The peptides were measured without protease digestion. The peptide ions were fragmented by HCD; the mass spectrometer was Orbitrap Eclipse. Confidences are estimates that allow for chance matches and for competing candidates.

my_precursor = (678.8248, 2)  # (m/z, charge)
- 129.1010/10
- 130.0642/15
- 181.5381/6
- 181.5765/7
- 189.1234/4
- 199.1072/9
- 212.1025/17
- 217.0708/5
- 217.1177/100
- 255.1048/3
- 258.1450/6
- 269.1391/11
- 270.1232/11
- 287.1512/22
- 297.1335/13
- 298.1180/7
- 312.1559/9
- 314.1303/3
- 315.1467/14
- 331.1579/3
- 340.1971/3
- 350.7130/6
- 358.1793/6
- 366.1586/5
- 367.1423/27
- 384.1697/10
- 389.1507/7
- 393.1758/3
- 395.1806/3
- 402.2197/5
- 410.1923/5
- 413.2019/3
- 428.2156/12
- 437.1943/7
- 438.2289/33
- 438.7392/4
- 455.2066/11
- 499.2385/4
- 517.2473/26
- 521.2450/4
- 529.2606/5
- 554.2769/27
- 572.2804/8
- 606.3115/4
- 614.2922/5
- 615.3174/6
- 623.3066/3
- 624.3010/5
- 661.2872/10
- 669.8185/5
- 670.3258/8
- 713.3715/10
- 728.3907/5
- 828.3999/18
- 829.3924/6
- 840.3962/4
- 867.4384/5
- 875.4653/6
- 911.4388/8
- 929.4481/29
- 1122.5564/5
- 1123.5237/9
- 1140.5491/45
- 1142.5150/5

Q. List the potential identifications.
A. KC(+57.02)LDPVDTPNPT (confidence 99%)

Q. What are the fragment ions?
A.
| m/z | ion |
|---|---|
| 199.11 | y2-H2O |
| 212.10 | int. PN |
| 217.12 | y2 |
| 312.16 | int. DPV |
| 314.13 | y3-NH3 |
| 331.16 | y3 |
| 389.15 | int. C(+57.02)LD |
| 402.22 | b3 |
| 413.20 | int. PVDT |
| 428.22 | y4 |
| 499.24 | b4-H2O |
| 517.25 | b4 |
| 529.26 | y5 |
| 614.29 | b5 |
| 624.30 | int. PVDTPN |
| 669.82 | p-H2O++ |
| 670.33 | p-NH3++ |
| 713.37 | b6 |
| 828.40 | b7 |
| 840.40 | y8 |
| 911.44 | b8-H2O |
| 929.45 | b8 |
| 1123.52 | b10-NH3 |
| 1140.55 | b10 |

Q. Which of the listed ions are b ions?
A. b3, b4, b5, b6, b7, b8 and b10.